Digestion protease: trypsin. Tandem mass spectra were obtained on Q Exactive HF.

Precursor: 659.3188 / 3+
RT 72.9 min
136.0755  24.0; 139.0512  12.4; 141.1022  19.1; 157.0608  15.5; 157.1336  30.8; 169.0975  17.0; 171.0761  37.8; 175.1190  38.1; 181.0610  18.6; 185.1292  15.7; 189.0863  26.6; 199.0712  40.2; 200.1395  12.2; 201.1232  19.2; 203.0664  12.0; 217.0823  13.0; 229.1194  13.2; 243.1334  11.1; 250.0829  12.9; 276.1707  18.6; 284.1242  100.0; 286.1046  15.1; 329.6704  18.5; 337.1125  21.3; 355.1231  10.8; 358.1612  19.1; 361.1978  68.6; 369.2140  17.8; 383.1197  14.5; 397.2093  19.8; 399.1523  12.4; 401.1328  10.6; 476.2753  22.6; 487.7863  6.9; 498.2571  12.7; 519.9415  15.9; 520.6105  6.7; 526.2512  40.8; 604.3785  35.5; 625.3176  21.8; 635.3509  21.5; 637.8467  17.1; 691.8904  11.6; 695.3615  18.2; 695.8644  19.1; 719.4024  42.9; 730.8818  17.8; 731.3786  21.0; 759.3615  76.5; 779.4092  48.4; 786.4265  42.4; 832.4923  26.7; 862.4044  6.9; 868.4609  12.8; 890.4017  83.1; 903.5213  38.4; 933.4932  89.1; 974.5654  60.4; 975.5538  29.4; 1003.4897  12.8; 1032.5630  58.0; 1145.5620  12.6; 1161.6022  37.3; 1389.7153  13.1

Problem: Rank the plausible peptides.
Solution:
- ESSDPADLEVFKPAEWR: confident, 99%

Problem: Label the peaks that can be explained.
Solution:
- int DPA, 284.1242
- y7, 933.4932
- y2, 361.1978
- y8, 1032.5630
- y13^2, 779.4092
- y6, 786.4265
- int PADLE, 526.2512
- b2-H2O, 199.0712
- y1, 175.1190
- y9, 1161.6022
- a2, 189.0863
- int PADLEV, 625.3176
- y12^2 M+1, 731.3786
- int PADL, 397.2093
- y11^2 M+1, 695.8644
- int DLE, 358.1612
- y5^2, 329.6704
- y11^2, 695.3615
- y12^2, 730.8818
- y10^2, 637.8467
- b3-H2O, 286.1046
- y11, 1389.7153
- b2, 217.0823
- int DPAD, 399.1523
- b4-H2O, 401.1328